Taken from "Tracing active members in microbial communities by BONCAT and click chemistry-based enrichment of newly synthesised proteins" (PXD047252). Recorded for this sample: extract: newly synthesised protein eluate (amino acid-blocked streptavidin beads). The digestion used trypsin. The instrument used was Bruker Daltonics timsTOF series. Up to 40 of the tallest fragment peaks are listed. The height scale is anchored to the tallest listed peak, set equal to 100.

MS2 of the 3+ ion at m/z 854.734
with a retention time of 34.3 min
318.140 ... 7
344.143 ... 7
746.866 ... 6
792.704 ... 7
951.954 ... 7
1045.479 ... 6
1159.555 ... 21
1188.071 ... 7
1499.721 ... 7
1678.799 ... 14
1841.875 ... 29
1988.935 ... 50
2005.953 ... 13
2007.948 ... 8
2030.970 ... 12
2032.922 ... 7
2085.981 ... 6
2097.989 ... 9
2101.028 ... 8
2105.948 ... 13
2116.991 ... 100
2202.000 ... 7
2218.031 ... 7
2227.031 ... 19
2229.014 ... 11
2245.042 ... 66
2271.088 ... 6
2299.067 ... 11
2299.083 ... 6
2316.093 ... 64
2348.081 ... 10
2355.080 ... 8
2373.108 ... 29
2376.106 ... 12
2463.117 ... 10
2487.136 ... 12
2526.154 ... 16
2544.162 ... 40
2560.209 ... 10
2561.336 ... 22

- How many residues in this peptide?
  23 residues in total.

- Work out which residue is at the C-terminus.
  Residue: glycine (G).

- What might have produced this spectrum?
  VDEIATDVDKTPHAWYFQQAGNG, secure, 99%

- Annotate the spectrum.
  318.140,y4
344.143,b3
746.866,b14++
1678.799,b15
1841.875,b16
1988.935,b17
2105.948,y19
2116.991,b18
2202.000,y20-NH3
2227.031,b19-H2O
2245.042,b19
2299.067,b20-NH3
2316.093,b20
2348.081,y21
2355.080,b21-H2O
2373.108,b21
2463.117,y22
2487.136,b22